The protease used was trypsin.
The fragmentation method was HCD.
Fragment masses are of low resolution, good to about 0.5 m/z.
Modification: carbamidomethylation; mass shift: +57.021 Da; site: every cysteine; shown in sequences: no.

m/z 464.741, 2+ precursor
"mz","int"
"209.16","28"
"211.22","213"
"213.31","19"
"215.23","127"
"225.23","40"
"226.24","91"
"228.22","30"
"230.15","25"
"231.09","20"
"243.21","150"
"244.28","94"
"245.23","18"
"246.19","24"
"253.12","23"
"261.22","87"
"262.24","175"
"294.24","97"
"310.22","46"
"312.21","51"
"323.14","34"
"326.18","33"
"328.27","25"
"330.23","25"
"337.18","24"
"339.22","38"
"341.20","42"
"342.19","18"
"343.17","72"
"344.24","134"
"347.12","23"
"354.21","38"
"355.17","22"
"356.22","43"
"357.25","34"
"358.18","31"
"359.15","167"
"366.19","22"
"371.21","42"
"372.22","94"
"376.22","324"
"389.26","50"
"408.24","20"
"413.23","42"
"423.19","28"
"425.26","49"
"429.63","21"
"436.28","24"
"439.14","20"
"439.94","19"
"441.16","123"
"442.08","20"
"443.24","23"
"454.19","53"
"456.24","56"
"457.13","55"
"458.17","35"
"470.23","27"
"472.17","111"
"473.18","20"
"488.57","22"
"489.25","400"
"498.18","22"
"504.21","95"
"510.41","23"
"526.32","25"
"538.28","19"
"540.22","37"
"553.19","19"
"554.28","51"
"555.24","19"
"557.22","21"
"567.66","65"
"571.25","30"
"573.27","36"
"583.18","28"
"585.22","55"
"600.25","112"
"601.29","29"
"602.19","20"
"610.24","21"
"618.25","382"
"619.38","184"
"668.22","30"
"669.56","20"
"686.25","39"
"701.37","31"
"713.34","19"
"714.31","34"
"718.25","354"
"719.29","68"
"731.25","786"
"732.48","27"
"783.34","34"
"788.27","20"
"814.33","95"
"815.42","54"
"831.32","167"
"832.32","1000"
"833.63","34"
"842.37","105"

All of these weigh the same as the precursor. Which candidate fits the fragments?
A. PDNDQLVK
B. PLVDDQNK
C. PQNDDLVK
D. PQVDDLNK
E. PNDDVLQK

PLVDDQNK, option B. How many b and y ions does each candidate match? 7 for A, 12 for B, 4 for C, 8 for D and 5 for E.

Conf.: firm
What each peak is: b2+ at 211.22; y2-H2O+ at 243.21; y2+ at 261.22; y3-NH3+ at 372.22; y3+ at 389.26; b4+ at 425.26; y4+ at 504.21; b5+ at 540.22; y6+ at 718.25; y6+ isotope at 719.29; y7-NH3+ at 814.33; y7-NH3+ isotope at 815.42; y7+ at 831.32